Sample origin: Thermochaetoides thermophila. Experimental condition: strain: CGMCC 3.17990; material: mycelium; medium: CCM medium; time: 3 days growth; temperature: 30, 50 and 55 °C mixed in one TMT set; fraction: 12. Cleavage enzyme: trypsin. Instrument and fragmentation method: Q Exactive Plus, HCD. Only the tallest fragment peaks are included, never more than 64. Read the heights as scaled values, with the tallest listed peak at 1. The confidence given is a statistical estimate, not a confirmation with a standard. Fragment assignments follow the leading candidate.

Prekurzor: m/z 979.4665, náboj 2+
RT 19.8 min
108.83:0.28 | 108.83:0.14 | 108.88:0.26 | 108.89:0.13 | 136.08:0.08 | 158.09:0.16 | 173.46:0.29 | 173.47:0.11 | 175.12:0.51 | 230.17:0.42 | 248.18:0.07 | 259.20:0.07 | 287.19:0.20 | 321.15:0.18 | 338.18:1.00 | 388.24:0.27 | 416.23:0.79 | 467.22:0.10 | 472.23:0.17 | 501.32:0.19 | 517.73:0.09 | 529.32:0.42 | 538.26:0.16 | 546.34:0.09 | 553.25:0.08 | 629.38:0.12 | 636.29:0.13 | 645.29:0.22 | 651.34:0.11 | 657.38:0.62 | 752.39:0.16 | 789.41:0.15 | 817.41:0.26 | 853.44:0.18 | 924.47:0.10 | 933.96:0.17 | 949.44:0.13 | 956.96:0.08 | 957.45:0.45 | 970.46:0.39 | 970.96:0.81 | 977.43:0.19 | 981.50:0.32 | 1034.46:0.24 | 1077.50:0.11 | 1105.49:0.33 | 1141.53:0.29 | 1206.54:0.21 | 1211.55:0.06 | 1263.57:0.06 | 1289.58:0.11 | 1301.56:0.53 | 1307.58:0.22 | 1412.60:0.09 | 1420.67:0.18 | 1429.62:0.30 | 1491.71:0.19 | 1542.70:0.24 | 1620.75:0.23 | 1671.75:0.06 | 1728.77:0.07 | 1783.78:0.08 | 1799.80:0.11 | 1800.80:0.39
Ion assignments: 175.12 [y1 +R], 338.18 [y2 +Y], 467.22 [y3 +E], 538.26 [y4 +A], 651.34 [y5 +L], 752.39 [y6 +T], 853.44 [y7 +T], 924.47 [y8 +A], 981.50 [y9 +G], 1141.53 [y10 +C(+57.02)], 1301.56 [y11 +C(+57.02)], 1429.62 [y12 +Q], 1542.70 [y13 +L], 1671.75 [y14 +E], 287.19 [b1 +(+229.16)-G], 416.23 [b2 +E], 529.32 [b3 +L], 657.38 [b4 +Q], 817.41 [b5 +C(+57.02)], 977.43 [b6 +C(+57.02)], 1034.46 [b7 +G], 1105.49 [b8 +A], 1206.54 [b9 +T], 1307.58 [b10 +T], 1420.67 [b11 +L], 1491.71 [b12 +A], 1620.75 [b13 +E], 158.09 [y1-NH3], 321.15 [y2-NH3], 1412.60 [y12-NH3], 1289.58 [b10-H2O], 259.20 [a1], 388.24 [a2], 501.32 [a3], 629.38 [a4], 789.41 [a5], 949.44 [a6], 1077.50 [a8], 970.46 [prec-H2O++], 970.96 [prec-NH3++], 136.08 [imm. Y], 230.17 [intact tag]
Peptide call: (+229.16)-GELQC(+57.02)C(+57.02)GATTLAEYR (confidence 99%)
Mods: a TMT 6/10/11-plex tag on the N-terminus, carbamidomethylation on C5 and carbamidomethylation on C6; Formula: C78[13C]4H133N22[15N]O28S2; Theoretical neutral mass: 1956.9236 Da; Explained intensity: 76%; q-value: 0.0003; Source protein: Putative heat shock protein (CTHT_0058070, G0SCQ6); Residues: 228-242; Neutral mass: 1956.918 Da; Residues whose order the peaks leave open: none